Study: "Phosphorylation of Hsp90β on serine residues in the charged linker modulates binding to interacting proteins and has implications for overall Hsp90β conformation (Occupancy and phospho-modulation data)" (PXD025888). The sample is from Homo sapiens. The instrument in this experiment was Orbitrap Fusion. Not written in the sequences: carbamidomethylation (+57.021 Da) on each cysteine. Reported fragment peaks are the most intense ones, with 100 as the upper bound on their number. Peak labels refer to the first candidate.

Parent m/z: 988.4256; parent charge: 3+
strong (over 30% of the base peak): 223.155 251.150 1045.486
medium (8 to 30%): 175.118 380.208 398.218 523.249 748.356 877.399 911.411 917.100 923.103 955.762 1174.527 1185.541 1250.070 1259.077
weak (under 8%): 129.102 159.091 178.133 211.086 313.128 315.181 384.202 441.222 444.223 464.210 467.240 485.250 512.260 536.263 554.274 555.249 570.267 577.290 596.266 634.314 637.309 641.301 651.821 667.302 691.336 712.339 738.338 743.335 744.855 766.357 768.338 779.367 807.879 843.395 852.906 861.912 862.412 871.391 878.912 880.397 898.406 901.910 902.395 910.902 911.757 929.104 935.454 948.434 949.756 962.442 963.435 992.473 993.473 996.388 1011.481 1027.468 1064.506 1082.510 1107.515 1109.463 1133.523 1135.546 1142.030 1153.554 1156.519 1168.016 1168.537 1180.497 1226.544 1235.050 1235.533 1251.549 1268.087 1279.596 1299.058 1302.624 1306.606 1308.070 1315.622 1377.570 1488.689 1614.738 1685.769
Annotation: 175.118 [y1] | 464.210 [y4] | 577.290 [y5] | 634.314 [y6] | 691.336 [y7] | 748.356 [y8] | 877.399 [y9] | 948.434 [y10] | 1045.486 [y11] | 523.249 [y11(2+)] | 1174.527 [y12] | 1302.624 [y13] | 651.821 [y13(2+)] | 744.855 [y14(2+)] | 1156.519 [y22(2+)] | 251.150 [b2] | 398.218 [b3] | 485.250 [b4] | 996.388 [b8] | 1109.463 [b9] | 1180.497 [b10] | 1251.549 [b11] | 1027.468 [y11-18] | 779.367 [y15-98(2+)] | 1614.738 [y16-98] | 807.879 [y16-98(2+)] | 1685.769 [y17-98] | 843.395 [y17-98(2+)] | 878.912 [y18-98(2+)] | 935.454 [y19-98(2+)] | 992.473 [y20-98(2+)] | 1107.515 [y22-98(2+)] | 1308.070 [y25-98(2+)] | 380.208 [b3-18] | 467.240 [b4-18] | 554.274 [b5-98] | 898.406 [b8-98] | 1011.481 [b9-98] | 1153.554 [b11-98] | 1377.570 [b13-98] | 910.902 [b16-98(2+)] | 223.155 [a2] | 955.762 [prec-98(3+)] | 315.181 [int(WK)] | 444.223 [int(WKE)] | 159.091 [Imm-W] | 911.411 [b16-98(2+) 13C]
Possible identities:
  HLFSS[+79.9663]TENLAAGS[+79.9663]WKEPAEGGGLSSDR (confidence 70%)
  HLFSST[+79.9663]ENLAAGS[+79.9663]WKEPAEGGGLSSDR (confidence 25%)
Localization is not certain.
Protein match: Rab11 family-interacting protein 1 (RAB11FIP1, Q6WKZ4) | Taxon: Homo sapiens